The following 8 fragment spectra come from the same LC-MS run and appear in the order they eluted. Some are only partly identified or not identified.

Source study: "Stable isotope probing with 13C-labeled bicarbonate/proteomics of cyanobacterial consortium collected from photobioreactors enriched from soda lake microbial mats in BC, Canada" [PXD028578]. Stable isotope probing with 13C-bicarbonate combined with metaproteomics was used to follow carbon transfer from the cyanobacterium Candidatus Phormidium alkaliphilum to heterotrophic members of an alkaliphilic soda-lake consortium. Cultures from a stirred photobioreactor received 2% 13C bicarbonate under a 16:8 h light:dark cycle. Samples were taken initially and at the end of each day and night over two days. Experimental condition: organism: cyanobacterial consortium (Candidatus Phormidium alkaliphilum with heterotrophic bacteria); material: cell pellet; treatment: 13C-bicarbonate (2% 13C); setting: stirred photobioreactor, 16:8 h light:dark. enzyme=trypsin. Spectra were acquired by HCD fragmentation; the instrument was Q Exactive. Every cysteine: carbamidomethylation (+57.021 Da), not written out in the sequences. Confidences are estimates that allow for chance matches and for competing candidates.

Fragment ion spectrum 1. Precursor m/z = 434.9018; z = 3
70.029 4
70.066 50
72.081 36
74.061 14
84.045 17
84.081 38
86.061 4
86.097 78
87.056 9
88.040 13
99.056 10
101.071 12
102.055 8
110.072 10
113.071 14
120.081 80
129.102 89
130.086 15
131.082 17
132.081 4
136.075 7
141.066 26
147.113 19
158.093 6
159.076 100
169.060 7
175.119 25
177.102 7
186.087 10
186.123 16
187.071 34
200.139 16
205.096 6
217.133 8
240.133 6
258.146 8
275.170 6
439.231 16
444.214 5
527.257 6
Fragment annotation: a2 at 159.076, y1-H2O at 129.102, immonium L/I at 86.097, immonium K-NH3 at 84.081, b2 at 187.071, y1 at 147.113, immonium E-H2O at 84.045, y1-NH3 at 130.086, y1²⁺ at 74.061, a1 at 88.040, immonium Q at 101.071, immonium E at 102.055, y2-NH3 at 258.146, b2-H2O at 169.060, y2 at 275.170
Proposed peptide: DAASAKLEELQK [90%]
Precursor mass error: +0.7 ppm
Bond coverage: 3 of 11
Precursor neutral mass: 1301.684 Da

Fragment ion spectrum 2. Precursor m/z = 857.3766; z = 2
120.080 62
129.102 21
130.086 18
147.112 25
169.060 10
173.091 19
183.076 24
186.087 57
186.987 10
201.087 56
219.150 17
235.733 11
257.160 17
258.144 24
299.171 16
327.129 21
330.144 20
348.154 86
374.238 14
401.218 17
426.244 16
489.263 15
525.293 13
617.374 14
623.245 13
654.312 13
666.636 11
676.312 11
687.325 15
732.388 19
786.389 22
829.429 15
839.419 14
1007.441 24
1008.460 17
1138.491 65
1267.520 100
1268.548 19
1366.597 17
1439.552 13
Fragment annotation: y10 at 1267.520, b3 at 348.154, y9 at 1138.491, immonium F at 120.080, b2 at 201.087, y1 at 147.112, y8 at 1007.441, b2-H2O at 183.076, y2-NH3 at 258.144, y1-H2O at 129.102, b3-H2O at 330.144, y6 at 732.388, a2 at 173.091, y1-NH3 at 130.086, y2-H2O at 257.160, y11 at 1366.597, y4 at 489.263, y3 at 374.238
Proposed peptide: EAFVEMCDDKDVQK [99%]
Precursor mass error: +0.0 ppm
Bond coverage: 9 of 13
Precursor neutral mass: 1712.739 Da

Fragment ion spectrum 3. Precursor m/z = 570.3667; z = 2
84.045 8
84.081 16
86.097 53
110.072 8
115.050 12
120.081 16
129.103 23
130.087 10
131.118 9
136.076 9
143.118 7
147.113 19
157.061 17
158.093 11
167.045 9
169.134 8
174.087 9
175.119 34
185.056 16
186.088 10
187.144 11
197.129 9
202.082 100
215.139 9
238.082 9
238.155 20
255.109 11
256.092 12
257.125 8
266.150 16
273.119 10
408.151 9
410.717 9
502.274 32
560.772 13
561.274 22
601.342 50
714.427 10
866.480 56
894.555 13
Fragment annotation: immonium L/I at 86.097, y1-H2O at 129.103, y1 at 147.113, immonium K-NH3 at 84.081, b9 at 894.555, y1-NH3 at 130.087
Proposed peptide: LRGVLNVAAVK [60%]
Precursor neutral mass: 1138.719 Da

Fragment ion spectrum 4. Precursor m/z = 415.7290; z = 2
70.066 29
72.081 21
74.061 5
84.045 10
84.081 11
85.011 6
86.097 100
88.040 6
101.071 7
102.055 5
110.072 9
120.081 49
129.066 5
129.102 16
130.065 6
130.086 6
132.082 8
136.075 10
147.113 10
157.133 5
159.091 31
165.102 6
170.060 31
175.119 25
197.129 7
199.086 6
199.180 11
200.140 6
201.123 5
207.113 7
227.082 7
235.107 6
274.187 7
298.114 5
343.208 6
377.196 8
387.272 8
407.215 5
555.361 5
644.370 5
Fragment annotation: immonium L/I at 86.097, immonium W at 159.091, y1 at 175.119, immonium V at 72.081, immonium E-H2O at 84.045, y3 at 387.272, y2 at 274.187, immonium E at 102.055, parent-NH3²⁺ at 407.215, y6 at 644.370
Proposed peptide: WGAELVR [99%]
Precursor mass error: -1.4 ppm
Bond coverage: 4 of 6
Precursor neutral mass: 829.443 Da

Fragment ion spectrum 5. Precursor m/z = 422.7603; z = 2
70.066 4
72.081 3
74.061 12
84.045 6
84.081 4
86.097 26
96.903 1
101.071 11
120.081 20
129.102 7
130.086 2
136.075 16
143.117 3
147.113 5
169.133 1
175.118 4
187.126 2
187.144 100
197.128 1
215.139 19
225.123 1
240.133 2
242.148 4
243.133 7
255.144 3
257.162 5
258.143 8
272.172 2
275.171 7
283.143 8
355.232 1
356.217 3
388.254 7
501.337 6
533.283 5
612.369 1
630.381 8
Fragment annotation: a2 at 187.144, immonium L/I at 86.097, b2 at 215.139, a1 at 74.061, immonium Q at 101.071, y2-NH3 at 258.143, y5 at 630.381, y3 at 388.254, y1-H2O at 129.102, y2 at 275.171, int(LE) at 243.133, immonium E-H2O at 84.045, y4 at 501.337, y1 at 147.113, y2-H2O at 257.162, immonium K-NH3 at 84.081, int(LQ) at 242.148, int(LEL) at 356.217, y1-NH3 at 130.086, b2-H2O at 197.128, y5-H2O at 612.369, int(LLQ) at 355.232, int(LE-H2O) at 225.123
Proposed peptide: TLELLQK [80%]; or TLEILQK [15%]
Leucine and isoleucine cannot be told apart here.
Precursor neutral mass: 843.506 Da

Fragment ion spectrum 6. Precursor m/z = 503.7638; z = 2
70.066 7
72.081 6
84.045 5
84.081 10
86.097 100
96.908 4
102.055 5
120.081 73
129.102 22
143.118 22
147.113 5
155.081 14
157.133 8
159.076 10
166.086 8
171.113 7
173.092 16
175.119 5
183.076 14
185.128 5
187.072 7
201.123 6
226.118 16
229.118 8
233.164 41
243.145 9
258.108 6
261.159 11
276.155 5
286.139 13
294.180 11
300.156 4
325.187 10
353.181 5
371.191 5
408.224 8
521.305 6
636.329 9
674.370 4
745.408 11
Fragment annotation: immonium L/I at 86.097, immonium F at 120.081, int(GL-CO) at 143.118, a2 at 173.092, b2-H2O at 183.076, int(GLD) at 286.139, y4²⁺ at 261.159, y2 at 294.180, immonium K-NH3 at 84.081, y5 at 636.329, int(NK) at 243.145, y1 at 166.086, int(LD) at 229.118, y3 at 408.224, int(GL) at 171.113, y4 at 521.305, b3 at 258.108, int(LD-CO) at 201.123, a1 at 102.055, immonium E-H2O at 84.045, b4-H2O at 353.181, b4 at 371.191
Proposed peptide: EAGLDLNKF [99%]
Precursor mass error: -0.1 ppm
Bond coverage: 6 of 8
Precursor neutral mass: 1005.513 Da

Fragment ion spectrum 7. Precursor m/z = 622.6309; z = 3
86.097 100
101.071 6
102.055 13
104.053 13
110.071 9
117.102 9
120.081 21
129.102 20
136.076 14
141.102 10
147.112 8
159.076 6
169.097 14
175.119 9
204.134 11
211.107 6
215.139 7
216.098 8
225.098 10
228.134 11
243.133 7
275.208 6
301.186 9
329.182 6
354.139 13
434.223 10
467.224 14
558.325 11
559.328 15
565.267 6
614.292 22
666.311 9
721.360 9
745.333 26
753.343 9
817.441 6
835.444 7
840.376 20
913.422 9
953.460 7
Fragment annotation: immonium L/I at 86.097, b6 at 745.333, b5 at 614.292, immonium F at 120.081, y8 at 840.376, y1-H2O at 129.102, int(PA) at 169.097, b4 at 467.224, b3 at 354.139, immonium M at 104.053, immonium E at 102.055, y2 at 204.134, y4 at 434.223, b2 at 225.098, int(PA-CO) at 141.102, y7 at 753.343, b8 at 913.422, y6 at 666.311, immonium H at 110.071, y1 at 147.112, int(EI) at 243.133, int(EI-CO) at 215.139, y9 at 953.460, y5 at 565.267
Proposed peptide: SHEIFMPALSSTMTEGK [99%]
Precursor mass error: +0.5 ppm
Bond coverage: 13 of 16
Precursor neutral mass: 1864.871 Da

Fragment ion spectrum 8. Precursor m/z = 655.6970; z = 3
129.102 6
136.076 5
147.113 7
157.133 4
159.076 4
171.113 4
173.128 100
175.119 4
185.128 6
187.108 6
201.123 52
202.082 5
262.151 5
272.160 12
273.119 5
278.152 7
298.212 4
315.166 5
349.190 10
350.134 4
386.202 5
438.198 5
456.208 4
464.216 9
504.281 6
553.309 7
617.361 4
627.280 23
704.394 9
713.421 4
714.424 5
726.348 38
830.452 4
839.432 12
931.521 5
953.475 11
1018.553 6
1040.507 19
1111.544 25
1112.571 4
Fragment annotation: y6 at 704.394, b5 at 553.309, y10 at 1018.553, y4 at 504.281, y9 at 931.521, y2 at 262.151, y1 at 175.119, b8-H2O at 830.452, y5 at 617.361
Proposed peptide: LRPGEPPTVSGGLSLLESR [90%]
Precursor mass error: +0.0 ppm
Bond coverage: 8 of 18
Precursor neutral mass: 1964.069 Da